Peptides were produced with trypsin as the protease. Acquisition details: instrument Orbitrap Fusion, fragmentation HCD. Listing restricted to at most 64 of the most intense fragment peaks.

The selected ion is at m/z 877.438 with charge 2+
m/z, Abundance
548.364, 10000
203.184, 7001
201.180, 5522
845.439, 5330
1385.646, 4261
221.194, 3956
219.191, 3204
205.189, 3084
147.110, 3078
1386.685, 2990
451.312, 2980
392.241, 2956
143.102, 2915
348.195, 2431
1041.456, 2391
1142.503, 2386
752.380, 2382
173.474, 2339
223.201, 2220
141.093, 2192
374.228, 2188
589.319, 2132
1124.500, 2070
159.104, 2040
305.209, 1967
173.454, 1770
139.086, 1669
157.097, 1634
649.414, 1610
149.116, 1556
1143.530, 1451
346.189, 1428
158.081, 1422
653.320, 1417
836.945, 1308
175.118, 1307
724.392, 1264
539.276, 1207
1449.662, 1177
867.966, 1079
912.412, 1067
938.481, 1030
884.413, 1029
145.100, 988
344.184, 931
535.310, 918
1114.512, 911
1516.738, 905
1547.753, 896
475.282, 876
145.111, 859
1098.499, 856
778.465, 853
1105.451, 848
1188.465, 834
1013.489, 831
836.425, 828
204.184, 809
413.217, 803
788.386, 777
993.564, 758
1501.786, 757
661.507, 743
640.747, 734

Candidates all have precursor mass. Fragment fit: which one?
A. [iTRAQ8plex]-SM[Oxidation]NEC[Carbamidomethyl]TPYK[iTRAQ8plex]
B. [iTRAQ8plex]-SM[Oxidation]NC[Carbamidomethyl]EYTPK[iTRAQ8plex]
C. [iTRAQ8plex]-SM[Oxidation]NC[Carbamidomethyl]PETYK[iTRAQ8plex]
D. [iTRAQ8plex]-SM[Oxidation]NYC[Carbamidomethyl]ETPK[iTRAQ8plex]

The answer is D.

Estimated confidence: firm, 99%
Peak labels: [(548.364, "y2"), (845.439, "parent-CH4SO++"), (451.312, "y1"), (392.241, "b1"), (1041.456, "b6-CH4SO"), (1142.503, "b7-CH4SO"), (752.380, "b4-CH4SO"), (589.319, "b3-CH4SO"), (305.209, "tag ion"), (649.414, "y3"), (653.320, "b3"), (539.276, "b2"), (912.412, "b5-CH4SO"), (938.481, "y5"), (778.465, "y4"), (1105.451, "b6"), (1188.465, "b7-H2O")]